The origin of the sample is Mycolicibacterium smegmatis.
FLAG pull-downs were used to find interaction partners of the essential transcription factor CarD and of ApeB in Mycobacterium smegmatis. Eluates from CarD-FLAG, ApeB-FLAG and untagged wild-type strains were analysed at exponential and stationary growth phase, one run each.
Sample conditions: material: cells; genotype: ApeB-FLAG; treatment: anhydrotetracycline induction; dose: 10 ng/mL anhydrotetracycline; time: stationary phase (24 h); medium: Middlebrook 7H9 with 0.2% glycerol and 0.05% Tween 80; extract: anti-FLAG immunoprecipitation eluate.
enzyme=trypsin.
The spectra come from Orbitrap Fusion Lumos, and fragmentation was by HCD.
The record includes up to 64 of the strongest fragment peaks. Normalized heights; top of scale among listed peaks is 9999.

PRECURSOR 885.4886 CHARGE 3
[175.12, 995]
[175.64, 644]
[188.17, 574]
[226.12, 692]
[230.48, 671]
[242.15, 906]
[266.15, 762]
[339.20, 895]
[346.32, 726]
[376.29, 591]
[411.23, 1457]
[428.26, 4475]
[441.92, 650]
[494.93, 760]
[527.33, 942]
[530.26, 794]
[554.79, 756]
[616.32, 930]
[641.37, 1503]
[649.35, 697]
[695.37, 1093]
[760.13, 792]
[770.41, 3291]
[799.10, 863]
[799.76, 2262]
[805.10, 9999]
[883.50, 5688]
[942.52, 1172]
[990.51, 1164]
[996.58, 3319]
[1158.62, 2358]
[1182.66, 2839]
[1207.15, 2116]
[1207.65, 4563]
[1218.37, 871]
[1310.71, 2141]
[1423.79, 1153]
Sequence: AGLPPATYFAGGKIQWILENVPGVR [confident, 99%]
Modifications: none; Calculated mass: 2653.4380 Da; Error: +2.2 ppm; Cleavages seen: 13 of 24; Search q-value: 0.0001; Source protein: Glycerol kinase (glpK, I7FVN6); Location: 127-151; Protein's organism: Mycolicibacterium smegmatis; Precursor neutral mass: 2653.444 Da; Order taken from the database: A1-L3, P5-Y8, F9-K13, P22-V24
Fragment annotation: y1 175.12, b3 242.15, int(PPA) 266.15, b4 339.20, y4-NH3 411.23, y4 428.26, y5 527.33, int(PPATY) 530.26, b13²⁺ 616.32, y6 641.37, y7 770.41, y22³⁺ 805.10, y8 883.50, y17²⁺ 942.52, y9 996.58, y21²⁺ 1158.62, y10 1182.66, y22²⁺ 1207.15, y22²⁺ isotope 1207.65, y11 1310.71, y12 1423.79